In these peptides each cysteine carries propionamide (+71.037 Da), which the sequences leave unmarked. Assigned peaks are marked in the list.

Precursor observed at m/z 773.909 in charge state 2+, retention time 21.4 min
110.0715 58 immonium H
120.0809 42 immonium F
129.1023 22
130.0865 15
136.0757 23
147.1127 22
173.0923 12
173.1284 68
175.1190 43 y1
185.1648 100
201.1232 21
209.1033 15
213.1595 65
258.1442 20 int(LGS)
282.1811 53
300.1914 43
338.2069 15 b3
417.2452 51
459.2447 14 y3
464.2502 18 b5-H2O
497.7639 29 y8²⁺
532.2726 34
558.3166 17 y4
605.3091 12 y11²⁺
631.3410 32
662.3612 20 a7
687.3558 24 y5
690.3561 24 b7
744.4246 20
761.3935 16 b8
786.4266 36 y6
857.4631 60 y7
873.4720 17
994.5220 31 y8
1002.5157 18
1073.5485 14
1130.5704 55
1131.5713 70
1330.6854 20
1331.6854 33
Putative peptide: (pyro)-QLLGSAHAVEVFHR
Conf.: secure, 99%
Mods: cyclisation to pyroglutamate on the N-terminus; Calculated monoisotopic mass: 1545.8052 Da; Cleavages seen: 8 of 13; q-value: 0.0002; Protein match: Spectrin alpha chain, erythrocytic 1 (SPTA1, P02549); Protein's organism: Homo sapiens

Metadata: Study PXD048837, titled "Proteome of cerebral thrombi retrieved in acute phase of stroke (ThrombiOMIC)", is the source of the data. The sample is from Homo sapiens. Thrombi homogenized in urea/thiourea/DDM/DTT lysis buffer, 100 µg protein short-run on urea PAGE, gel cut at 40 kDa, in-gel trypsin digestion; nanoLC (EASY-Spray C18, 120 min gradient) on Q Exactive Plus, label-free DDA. Sample details: material: cerebral thrombus; clinical group: acute ischemic stroke with large vessel occlusion; treatment: mechanical thrombectomy; extract: gel portion 130-40 kDa, in-gel tryptic digest. enzyme=trypsin. Ions fragmented via HCD.